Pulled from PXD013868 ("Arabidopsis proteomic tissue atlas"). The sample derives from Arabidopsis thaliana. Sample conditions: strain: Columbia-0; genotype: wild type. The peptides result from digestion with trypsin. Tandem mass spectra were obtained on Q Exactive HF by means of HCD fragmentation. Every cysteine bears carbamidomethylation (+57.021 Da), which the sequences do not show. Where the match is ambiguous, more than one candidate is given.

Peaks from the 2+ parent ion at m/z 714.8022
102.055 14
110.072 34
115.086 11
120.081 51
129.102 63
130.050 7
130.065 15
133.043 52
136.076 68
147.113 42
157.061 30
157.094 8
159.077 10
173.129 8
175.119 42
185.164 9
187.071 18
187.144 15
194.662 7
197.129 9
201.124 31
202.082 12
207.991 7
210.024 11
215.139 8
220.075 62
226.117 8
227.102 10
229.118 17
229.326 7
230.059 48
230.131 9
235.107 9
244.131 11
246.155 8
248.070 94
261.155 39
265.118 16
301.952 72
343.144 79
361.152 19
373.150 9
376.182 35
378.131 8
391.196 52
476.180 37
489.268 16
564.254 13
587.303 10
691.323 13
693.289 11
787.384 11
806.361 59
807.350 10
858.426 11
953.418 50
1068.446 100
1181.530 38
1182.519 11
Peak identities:
ion	m/z
y9	1068.446
b2	248.070
b3-H2O	343.144
y1-H2O	129.102
a2	220.075
a1	133.043
immonium F	120.081
y8	953.418
b2-H2O	230.059
y1	147.113
y2	261.155
y10	1181.530
b4	476.180
y3	376.182
internal SI	201.124
b3	361.152
internal ID	229.118
y4	489.268
y6	691.323
y2-NH3	244.131
internal DFD	378.131
internal SI-CO	173.129
ID: CSIDFDSDIDNK, 99%
Modified residues: only the fixed ones
Calculated monoisotopic mass: 1427.5875 Da
Precursor error: +1.7 ppm
Matched intensity: 58%
Backbone bonds with an ion: 8 of 11
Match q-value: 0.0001
Precursor neutral mass: 1427.590 Da
Order not fixed by the main ion series: C1-S2, F5-D6, S7-D8